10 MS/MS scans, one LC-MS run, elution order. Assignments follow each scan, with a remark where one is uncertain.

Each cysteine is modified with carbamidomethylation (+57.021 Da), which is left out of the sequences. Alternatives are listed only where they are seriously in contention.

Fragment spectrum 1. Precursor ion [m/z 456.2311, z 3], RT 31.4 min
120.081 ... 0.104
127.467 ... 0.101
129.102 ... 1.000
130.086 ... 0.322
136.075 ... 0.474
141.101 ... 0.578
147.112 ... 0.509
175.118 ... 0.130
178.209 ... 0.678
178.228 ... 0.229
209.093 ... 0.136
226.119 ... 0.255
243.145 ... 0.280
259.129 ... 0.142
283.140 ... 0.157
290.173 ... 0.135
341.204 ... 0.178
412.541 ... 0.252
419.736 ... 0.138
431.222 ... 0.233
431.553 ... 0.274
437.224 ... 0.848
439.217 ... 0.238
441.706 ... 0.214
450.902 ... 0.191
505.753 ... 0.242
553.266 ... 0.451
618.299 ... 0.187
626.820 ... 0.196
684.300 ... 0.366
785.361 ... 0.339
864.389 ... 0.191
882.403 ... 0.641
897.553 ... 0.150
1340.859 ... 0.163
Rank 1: K[GG]NKPTMNYEK, likely; alternatively KNK[GG]PTMNYEK, unlikely
The doubt is over which residue is modified.
Neutral mass: 1365.671 Da
Fragment matches (top candidate):
129.10  y1-H2O+
130.09  y1-NH3+
136.08  imm(Y)
147.11  y1+
243.15  b3++
259.13  y2-NH3+
439.22  y3+
441.71  y7++
505.75  y8++
553.27  y4+
684.30  y5+
785.36  y6+
864.39  y7-H2O+
882.40  y7+

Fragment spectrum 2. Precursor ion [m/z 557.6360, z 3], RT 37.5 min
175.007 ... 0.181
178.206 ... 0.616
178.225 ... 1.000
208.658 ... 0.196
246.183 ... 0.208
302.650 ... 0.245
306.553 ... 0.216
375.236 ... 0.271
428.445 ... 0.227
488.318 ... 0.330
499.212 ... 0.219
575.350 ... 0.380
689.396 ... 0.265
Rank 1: RPVK[GG]DGGGTNSITVR, probable
Calculated mass: 1669.8860 Da
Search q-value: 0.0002
Neutral mass: 1669.886 Da
Fragment matches:
375.24  y3+
488.32  y4+
575.35  y5+
689.40  y6+

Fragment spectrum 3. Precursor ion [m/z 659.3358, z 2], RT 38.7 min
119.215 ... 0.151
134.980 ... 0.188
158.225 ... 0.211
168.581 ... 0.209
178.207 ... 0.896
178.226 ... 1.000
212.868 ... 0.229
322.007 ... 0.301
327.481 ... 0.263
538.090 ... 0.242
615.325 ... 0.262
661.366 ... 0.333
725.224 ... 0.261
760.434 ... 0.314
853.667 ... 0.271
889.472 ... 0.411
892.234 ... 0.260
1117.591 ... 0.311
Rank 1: AELDEVNK[GG]SAK, likely; alternatively AELDEVNKSAK[GG], unlikely
The doubt is over which residue is modified.
Neutral mass: 1316.657 Da
Fragment matches (top candidate):
661.37  y5+
760.43  y6+
889.47  y7+
1117.59  y9+

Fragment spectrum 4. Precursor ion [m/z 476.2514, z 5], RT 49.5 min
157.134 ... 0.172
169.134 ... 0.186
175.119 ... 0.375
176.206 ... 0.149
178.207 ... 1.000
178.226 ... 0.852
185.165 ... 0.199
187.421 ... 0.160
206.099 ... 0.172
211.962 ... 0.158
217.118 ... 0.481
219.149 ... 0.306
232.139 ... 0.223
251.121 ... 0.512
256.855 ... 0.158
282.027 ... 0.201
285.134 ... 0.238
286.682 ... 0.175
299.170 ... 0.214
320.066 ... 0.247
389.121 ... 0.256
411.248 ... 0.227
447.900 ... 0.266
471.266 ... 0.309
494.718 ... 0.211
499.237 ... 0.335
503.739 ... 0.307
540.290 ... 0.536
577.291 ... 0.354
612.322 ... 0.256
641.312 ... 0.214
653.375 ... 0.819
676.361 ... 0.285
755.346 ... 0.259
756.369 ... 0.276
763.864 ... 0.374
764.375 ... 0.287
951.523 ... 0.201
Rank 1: HFVDSHHQK[GG]PVNAIIEHVR, probable
Calculated mass: 2376.2199 Da
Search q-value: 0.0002
Neutral mass: 2376.221 Da
Fragment matches:
175.12  y1+
285.13  b2+
299.17  internal-NAI
411.25  y3+
494.72  b8++
499.24  b4+
540.29  y4+
653.38  y5+
951.52  y8+

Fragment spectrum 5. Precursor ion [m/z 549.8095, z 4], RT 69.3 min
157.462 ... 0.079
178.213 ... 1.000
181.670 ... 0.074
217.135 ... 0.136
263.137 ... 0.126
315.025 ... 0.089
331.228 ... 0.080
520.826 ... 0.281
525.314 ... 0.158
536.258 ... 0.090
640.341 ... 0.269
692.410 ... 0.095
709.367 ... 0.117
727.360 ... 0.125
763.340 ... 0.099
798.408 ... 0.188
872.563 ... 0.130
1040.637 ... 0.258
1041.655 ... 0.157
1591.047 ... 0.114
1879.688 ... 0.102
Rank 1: RPISADSAIMNPASK[GG]VIALK, probable
Calculated mass: 2195.2096 Da
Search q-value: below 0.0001
Neutral mass: 2195.209 Da
Fragment matches:
331.23  y3+
520.83  y9++
525.31  b5+
640.34  b6+
709.37  b7-H2O+
727.36  b7+
798.41  b8+
872.56  y7+
1040.64  y9+

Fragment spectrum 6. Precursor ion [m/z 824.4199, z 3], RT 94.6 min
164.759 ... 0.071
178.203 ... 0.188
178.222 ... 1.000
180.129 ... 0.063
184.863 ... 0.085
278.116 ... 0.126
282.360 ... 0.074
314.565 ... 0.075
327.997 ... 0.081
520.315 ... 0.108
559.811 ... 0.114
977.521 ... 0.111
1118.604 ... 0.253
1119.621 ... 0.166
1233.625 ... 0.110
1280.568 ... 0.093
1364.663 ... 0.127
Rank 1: AAYNVTLLNFMDPQK[GG]MPYLK, possible
Neutral mass: 2470.238 Da
Fragment matches:
520.32  y4+
559.81  y8++
1118.60  y8+
1233.63  y9+
1364.66  y10+

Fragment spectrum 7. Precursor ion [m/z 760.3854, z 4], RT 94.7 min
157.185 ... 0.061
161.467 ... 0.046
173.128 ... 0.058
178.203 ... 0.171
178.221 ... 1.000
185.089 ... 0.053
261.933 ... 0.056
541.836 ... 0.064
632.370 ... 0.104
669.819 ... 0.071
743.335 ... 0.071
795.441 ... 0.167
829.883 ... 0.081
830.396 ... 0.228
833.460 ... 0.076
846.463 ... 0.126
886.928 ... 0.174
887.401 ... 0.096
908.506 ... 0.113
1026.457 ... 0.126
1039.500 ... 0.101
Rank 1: MKFDIFEDYASPTTAAQTLLYTAAK[GG]K, possible
Neutral mass: 3037.512 Da
Fragment matches:
632.37  y5+
795.44  y6+
846.46  y15++
908.51  y7+
1026.46  b8+

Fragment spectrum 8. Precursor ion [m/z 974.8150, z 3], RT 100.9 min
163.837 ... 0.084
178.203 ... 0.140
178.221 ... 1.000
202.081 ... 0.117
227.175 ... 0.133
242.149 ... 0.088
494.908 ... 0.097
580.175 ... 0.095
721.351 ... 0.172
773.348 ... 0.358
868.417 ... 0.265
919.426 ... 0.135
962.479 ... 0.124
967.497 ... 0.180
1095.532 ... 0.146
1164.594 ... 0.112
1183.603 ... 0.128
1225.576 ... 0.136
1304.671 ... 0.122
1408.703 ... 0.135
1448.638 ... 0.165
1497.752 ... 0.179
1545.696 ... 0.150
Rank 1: SNNPAITTAECLK[GG]ALEQVFGSVESSR, probable
Calculated mass: 2921.4189 Da
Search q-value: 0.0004
Neutral mass: 2921.423 Da
Fragment matches:
202.08  b2+
721.35  y7+
868.42  y8+
962.48  y16++
967.50  y9+
1095.53  y10+
1408.70  y13+

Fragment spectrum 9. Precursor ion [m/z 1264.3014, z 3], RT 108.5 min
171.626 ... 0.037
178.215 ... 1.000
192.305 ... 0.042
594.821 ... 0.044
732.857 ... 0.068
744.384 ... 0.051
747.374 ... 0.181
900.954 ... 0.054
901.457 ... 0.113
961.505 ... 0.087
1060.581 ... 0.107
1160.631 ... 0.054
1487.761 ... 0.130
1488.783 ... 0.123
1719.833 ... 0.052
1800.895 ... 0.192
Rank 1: ILSSK[GG]MGMEAVMALLEATPDTPACVVTLSGNQSVR, possible
Neutral mass: 3789.882 Da
Fragment matches:
744.38  y14++
747.37  y7+
900.95  y17++
901.46  b16-NH3++
961.51  y9+
1060.58  y10+
1487.76  y14+
1800.90  y17+

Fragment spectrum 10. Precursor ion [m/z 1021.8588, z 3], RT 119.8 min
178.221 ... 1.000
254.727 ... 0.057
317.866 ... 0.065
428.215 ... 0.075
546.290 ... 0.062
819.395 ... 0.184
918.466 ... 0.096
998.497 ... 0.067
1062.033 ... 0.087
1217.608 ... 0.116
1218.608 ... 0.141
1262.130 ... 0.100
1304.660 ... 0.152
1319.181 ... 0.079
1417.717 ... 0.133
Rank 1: IQDALSTVLQYAEDVLSGK[GG]VSADNTVGR, probable
Calculated mass: 3062.5520 Da
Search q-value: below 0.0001
Neutral mass: 3062.555 Da
Fragment matches:
428.22  b4+
546.29  y5+
819.40  y8+
918.47  y9+
1062.03  y19++
1217.61  y11+
1218.61  y22++
1262.13  y23++
1304.66  y12+
1417.72  y13+

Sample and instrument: Derived from Homo sapiens. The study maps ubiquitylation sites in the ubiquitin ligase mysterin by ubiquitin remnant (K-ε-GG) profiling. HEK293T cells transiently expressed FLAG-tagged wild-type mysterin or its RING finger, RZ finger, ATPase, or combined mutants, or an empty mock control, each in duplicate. Recorded for this sample: strain: HEK293T; material: cells; genotype: mysterin RING finger mutant (H4014N) overexpression; extract: K-ε-GG ubiquitin remnant peptide enrichment. Protease used: trypsin. The peptide ions were fragmented by HCD; the mass spectrometer was Orbitrap Fusion Lumos.